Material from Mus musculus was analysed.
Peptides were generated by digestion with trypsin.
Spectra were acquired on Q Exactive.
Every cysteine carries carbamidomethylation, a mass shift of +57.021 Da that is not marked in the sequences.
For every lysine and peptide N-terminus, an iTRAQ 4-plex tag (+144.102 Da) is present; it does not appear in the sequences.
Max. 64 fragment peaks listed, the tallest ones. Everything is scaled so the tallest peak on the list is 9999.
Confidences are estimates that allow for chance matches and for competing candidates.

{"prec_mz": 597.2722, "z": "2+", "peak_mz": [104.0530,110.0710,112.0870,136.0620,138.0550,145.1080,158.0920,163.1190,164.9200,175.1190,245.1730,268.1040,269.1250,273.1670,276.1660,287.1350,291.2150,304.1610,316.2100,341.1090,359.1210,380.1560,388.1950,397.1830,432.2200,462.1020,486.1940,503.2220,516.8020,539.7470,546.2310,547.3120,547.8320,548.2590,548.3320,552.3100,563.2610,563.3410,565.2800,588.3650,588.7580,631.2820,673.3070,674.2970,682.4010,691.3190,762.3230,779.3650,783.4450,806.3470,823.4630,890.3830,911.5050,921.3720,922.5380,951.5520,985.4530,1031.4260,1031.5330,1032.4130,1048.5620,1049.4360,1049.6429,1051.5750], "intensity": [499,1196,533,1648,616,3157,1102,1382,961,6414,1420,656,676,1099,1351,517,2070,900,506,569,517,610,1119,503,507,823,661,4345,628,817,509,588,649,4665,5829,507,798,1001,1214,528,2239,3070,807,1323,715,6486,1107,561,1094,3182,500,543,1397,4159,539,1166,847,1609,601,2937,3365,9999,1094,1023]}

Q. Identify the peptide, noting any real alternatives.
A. QDN(deam)QMQER (firm)

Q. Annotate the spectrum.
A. 104.0530 M immonium, 112.0870 R-NH3 immonium, 145.1080 whole tag, 158.0920 y1-NH3, 175.1190 y1, 245.1730 a1, 273.1670 b1, 287.1350 y2-NH3, 304.1610 y2, 359.1210 internal DN(deam)Q, 388.1950 b2, 432.2200 y3, 486.1940 b3-NH3, 503.2220 b3, 546.2310 y4-NH3, 563.2610 y4, 588.7580 p-NH3 2+, 631.2820 b4, 673.3070 y5-H2O, 674.2970 y5-NH3, 691.3190 y5, 762.3230 b5, 806.3470 y6, 890.3830 b6, 921.3720 y7

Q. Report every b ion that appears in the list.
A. b1, b2, b3, b4, b5 and b6.